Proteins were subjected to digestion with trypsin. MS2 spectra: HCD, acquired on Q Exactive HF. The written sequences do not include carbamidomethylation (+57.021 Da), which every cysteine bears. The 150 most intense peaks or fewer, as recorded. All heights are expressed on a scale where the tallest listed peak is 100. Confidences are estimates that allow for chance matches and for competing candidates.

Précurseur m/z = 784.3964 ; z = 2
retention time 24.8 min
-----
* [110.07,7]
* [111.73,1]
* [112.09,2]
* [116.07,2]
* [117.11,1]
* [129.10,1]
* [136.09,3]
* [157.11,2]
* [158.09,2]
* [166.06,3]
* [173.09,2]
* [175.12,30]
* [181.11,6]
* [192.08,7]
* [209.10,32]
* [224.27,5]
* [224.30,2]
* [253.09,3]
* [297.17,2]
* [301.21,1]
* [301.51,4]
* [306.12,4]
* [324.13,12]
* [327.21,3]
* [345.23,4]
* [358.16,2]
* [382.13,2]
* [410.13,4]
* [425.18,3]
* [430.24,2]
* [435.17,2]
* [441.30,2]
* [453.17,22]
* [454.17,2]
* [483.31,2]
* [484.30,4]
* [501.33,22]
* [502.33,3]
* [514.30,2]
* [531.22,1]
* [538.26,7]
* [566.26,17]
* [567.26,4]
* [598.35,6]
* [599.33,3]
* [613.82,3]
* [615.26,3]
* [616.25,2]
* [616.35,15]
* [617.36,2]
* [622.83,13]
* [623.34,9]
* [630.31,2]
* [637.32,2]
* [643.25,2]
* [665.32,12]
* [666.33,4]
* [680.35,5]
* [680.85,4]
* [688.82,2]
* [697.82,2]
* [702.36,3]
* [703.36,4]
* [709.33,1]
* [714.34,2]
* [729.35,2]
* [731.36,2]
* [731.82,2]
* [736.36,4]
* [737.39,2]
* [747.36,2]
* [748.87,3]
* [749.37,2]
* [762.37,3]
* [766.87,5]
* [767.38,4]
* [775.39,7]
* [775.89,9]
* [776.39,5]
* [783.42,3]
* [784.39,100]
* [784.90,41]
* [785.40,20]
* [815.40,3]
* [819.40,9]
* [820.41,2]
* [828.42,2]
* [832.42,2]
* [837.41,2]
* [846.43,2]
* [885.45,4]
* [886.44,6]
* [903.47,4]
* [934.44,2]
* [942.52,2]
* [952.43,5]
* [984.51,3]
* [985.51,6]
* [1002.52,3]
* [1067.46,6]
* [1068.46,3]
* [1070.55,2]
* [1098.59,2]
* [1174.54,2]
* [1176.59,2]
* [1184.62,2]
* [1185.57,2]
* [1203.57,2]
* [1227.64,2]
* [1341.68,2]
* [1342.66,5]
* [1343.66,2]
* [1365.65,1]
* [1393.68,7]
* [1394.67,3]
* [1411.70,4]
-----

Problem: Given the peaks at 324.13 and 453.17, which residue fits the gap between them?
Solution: Gap: 129.04 | Match: glutamate (E) | Residue mass: 129.04

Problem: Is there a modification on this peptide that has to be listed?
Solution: No, nothing to report.

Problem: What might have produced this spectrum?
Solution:
* AHDEIVATDDGIRR [confident]

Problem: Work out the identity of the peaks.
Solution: 784.39 = p 2+ | 784.90 = p 2+ isotope | 209.10 = b2 | 175.12 = y1 | 501.33 = y4 | 453.17 = b4 | 785.40 = p 2+ 2nd isotope | 566.26 = b5 | 616.35 = y5 | 622.83 = y11 2+ | 324.13 = b3 | 665.32 = b6 | 775.89 = p-NH3 2+ | 623.34 = y11 2+ isotope | 819.40 = b8-H2O | 538.26 = a5 | 110.07 = H immonium | 775.39 = p-H2O 2+ | 1393.68 = b13 | 886.44 = y8-NH3 | 985.51 = y9-NH3 | 181.11 = a2 | 598.35 = y5-H2O | 1067.46 = b10 | 680.35 = y12 2+ | 1342.66 = y12-NH3 | 952.43 = b9 | 776.39 = p-NH3 2+ isotope | 736.36 = b7 | 484.30 = y4-NH3 | 903.47 = y8 | 567.26 = b5 isotope | 306.12 = b3-H2O | 666.33 = b6 isotope | 680.85 = y12 2+ isotope | 885.45 = y8-H2O | 984.51 = y9-H2O | 1002.52 = y9 | 599.33 = y5-NH3 | 253.09 = int(HD) | 613.82 = y11-H2O 2+ | 502.33 = y4 isotope | 1068.46 = b10 isotope | 815.40 = y7-NH3 | 748.87 = y13 2+ | 327.21 = int(GIR) | 425.18 = a4 | 483.31 = y4-H2O | 454.17 = b4 isotope | 1343.66 = y12-NH3 isotope | 435.17 = b4-H2O | 382.13 = int(HDE) | 112.09 = R-NH3 immonium | 837.41 = b8 | 1098.59 = y10-NH3 | 1227.64 = y11-NH3 | 832.42 = y7 | 1341.68 = y12-H2O | 158.09 = y1-NH3 | 173.09 = int(AT) | 749.37 = y13 2+ isotope | 157.11 = y1-H2O | 358.16 = int(DEI) | 617.36 = y5 isotope | 688.82 = b13-NH3 2+

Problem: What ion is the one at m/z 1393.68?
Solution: The identity of the m/z 1393.68 peak is b13: the first 13 residues (AHDEIVATDDGIR), charge 1+.

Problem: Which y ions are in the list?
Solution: y1, y4, y5, y7, y8, y9, y11, y12 and y13.